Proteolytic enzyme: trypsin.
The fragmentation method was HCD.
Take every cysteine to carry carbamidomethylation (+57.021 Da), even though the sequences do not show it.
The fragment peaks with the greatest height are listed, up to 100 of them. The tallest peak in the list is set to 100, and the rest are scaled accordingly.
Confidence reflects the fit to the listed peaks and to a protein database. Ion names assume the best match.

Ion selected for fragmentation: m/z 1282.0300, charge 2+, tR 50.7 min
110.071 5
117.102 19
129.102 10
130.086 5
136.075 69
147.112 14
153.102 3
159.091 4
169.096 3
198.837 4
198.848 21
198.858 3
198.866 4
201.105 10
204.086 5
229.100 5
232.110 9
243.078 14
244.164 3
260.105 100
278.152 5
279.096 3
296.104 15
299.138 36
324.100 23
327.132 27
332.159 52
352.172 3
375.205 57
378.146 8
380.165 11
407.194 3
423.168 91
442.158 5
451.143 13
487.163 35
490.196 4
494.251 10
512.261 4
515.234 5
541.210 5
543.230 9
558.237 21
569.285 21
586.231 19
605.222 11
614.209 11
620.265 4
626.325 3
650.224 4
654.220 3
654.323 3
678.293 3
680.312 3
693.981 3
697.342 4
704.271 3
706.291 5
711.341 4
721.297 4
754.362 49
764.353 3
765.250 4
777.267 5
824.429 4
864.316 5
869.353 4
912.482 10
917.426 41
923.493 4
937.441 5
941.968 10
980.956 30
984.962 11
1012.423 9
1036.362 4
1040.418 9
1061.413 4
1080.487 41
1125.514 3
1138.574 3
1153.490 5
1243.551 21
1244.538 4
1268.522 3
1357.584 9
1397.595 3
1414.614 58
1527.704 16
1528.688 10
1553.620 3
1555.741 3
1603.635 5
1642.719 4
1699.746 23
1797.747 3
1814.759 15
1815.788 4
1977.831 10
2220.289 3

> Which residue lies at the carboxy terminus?
Residue: lysine (K).

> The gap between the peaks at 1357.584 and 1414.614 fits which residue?
Measured gap 57.030 versus residue mass 57.021: a match to glycine (G).

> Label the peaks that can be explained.
m/z 147.112: y1
m/z 278.152: y2
m/z 375.205: y3
m/z 512.261: y4
m/z 569.285: y5
m/z 697.342: y6
m/z 754.362: y7
m/z 917.426: y8
m/z 1080.487: y9
m/z 1243.551: y10
m/z 1357.584: y11
m/z 1414.614: y12
m/z 1527.704: y13
m/z 764.353: y13^2+
m/z 1642.719: y14
m/z 1699.746: y15
m/z 1814.759: y16
m/z 1977.831: y17
m/z 260.105: b2
m/z 423.168: b3
m/z 586.231: b4
m/z 864.316: b6
m/z 1036.362: b8
m/z 129.102: y1-18
m/z 130.086: y1-17
m/z 494.251: y4-18
m/z 680.312: y6-17
m/z 1397.595: y12-17
m/z 1797.747: y16-17
m/z 232.110: a2
m/z 558.237: a4
m/z 201.105: int. PM-28
m/z 229.100: int. PM
m/z 279.096: int. YD
m/z 296.104: int. CY-28
m/z 299.138: int. YY-28
m/z 324.100: int. CY
m/z 327.132: int. YY
m/z 380.165: int. GQGH
m/z 442.158: int. YYD
m/z 451.143: int. YDGD
m/z 487.163: int. CYY
m/z 490.196: int. YYY
m/z 605.222: int. YYYD
m/z 650.224: int. CYYY
m/z 110.071: imm. H
m/z 136.075: imm. Y

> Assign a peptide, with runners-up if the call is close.
#1 VCYYYDGDIGNYYYGQGHPMK 0.99

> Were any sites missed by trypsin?
Missed cleavages: none.

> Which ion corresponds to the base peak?
At m/z 260.105: b2, corresponding to the first 2 residues (VC), charge 1+.